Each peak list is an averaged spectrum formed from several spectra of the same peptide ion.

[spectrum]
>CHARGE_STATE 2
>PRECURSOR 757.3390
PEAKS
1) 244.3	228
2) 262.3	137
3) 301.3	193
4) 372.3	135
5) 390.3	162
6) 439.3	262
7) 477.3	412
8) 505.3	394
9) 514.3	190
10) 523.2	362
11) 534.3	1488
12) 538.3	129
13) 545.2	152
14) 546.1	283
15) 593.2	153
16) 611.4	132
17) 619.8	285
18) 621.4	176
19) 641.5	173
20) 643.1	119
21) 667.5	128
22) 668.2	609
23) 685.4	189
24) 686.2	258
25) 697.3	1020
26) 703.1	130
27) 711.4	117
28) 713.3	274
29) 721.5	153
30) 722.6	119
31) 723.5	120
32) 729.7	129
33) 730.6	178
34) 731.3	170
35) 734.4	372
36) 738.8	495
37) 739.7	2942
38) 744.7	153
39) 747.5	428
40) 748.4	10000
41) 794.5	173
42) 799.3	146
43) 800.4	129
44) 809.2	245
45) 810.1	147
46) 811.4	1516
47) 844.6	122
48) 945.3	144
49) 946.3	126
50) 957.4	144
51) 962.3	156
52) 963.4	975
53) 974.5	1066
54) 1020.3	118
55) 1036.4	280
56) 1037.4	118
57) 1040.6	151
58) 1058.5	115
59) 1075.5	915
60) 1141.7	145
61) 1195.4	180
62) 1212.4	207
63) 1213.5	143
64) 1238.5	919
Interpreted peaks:
244.3 → y2-H2O
439.3 → b3
477.3 → y4
523.2 → b4-NH3
534.3 → y5
619.8 → y10++
686.2 → b5-NH3
697.3 → y6
748.4 → precursor-H2O++
811.4 → y7
963.4 → b7-NH3
974.5 → y8
1075.5 → y9
1238.5 → y10
Shortlist:
- QFYTYNYGSQSR (prob. 99%)
PTMs: none | Molecular formula: C68H92N18O22 | Calculated mass: 1512.6634 Da | Explained intensity: 62% | From protein: Galectin-3-binding protein (Lgals3bp, O70513) | Protein positions: 432-443 | Species: Rattus norvegicus

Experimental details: Derived from Rattus norvegicus. Fragmentation was carried out by CID. Fragment tolerance: 0.5 m/z.